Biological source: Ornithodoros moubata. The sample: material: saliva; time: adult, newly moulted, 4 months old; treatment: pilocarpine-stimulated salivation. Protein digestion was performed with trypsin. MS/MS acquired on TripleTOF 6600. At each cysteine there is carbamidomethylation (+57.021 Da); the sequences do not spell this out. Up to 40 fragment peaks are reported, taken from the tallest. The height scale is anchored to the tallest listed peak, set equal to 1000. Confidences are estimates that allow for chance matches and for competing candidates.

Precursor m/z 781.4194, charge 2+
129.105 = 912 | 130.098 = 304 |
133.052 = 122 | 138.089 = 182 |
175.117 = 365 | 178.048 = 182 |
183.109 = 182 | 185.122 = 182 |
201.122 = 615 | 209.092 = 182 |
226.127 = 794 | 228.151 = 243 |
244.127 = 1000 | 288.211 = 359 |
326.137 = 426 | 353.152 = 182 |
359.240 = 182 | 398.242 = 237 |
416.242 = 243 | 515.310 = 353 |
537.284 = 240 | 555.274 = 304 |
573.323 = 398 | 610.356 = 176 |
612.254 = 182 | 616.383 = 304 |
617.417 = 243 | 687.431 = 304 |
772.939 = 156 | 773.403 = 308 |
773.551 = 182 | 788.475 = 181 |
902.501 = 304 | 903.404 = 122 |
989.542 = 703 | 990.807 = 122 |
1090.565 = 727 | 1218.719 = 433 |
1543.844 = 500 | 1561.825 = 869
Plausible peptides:
* EVDKTSNTATVQLR (prob. 90%)
Modified residues: none; Elemental formula: C64H112N20O25; Monoisotopic mass: 1560.8107 Da; Matched intensity: 53%; Bonds covered: 10 of 13; Neutral mass: 1560.824 Da; Order not shown by the fragments: E1-D3, V11-Q12
Annotation:
175.12,y1+
288.21,y2+
515.31,y4+
616.38,y5+
687.43,y6+
788.48,y7+
902.50,y8+
989.54,y9+
1090.57,y10+
1218.72,y11+
537.28,y10-NH3++
326.14,b3-H2O+
555.27,b5-H2O+
201.12,a2+
1561.83,p+
244.13,int DK